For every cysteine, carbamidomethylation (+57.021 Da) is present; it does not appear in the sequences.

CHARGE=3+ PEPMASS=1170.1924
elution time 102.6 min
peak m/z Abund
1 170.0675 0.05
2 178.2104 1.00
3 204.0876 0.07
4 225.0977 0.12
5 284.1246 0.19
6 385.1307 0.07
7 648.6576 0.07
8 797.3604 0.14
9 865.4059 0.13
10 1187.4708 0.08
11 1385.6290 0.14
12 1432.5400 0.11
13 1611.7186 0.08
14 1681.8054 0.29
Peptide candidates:
#1 SHCLAEVENDEM(+15.99)PADLPSLAADYVESKDVCK (possible, 60%)
Peaks accounted for: [(865.4059, "y7"), (1681.8054, "y15"), (225.0977, "b2 +SH"), (385.1307, "b3 +C"), (797.3604, "b7"), (284.1246, "int. PAD")]

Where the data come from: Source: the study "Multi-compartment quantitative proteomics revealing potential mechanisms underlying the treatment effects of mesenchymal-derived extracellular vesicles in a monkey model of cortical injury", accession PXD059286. The material is from Macaca mulatta. The sample: material: depleted plasma; health: cortical injury of primary motor cortex; time: 14 days after injury (before second infusion). Enzyme used for proteolysis: trypsin. The peptide ions were fragmented by HCD; the mass spectrometer was Orbitrap Fusion Lumos.